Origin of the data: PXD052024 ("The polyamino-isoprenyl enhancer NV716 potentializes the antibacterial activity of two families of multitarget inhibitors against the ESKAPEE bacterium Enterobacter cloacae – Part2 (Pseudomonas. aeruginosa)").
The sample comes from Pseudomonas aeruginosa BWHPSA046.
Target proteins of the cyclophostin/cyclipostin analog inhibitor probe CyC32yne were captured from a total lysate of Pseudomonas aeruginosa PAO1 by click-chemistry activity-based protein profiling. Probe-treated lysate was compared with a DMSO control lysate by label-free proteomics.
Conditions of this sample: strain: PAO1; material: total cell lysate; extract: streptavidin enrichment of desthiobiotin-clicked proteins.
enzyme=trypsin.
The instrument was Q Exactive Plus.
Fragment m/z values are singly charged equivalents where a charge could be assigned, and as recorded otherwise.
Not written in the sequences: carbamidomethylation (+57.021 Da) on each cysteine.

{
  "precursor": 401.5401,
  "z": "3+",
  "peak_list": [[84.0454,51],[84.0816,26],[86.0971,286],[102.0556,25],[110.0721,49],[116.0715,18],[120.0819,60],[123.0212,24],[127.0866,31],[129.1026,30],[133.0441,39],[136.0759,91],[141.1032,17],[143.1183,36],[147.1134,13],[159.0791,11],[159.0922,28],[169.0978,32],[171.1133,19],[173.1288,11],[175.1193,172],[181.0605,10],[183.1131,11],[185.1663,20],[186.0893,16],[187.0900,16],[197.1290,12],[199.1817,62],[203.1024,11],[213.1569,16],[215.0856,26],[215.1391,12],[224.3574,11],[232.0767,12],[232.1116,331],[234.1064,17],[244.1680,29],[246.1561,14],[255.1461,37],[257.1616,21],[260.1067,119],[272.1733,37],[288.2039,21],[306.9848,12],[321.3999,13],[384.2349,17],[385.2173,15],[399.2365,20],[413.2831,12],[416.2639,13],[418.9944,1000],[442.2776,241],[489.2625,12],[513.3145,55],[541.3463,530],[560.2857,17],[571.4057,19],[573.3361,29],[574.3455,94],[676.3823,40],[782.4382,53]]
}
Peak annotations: 175.1193 = y1, 288.2039 = y2, 416.2639 = y3, 513.3145 = y4, 257.1616 = y4++, 676.3823 = y5, 399.2365 = y3-NH3, 84.0454 = immonium Q-NH3, 86.0971 = immonium L/I, 110.0721 = immonium H, 120.0819 = immonium F, 136.0759 = immonium Y
Peptide: QNFHYPQLR
Probability correct: 0.99
Modifications: none | Calculated mass: 1201.5992 Da | Mass error: -0.6 ppm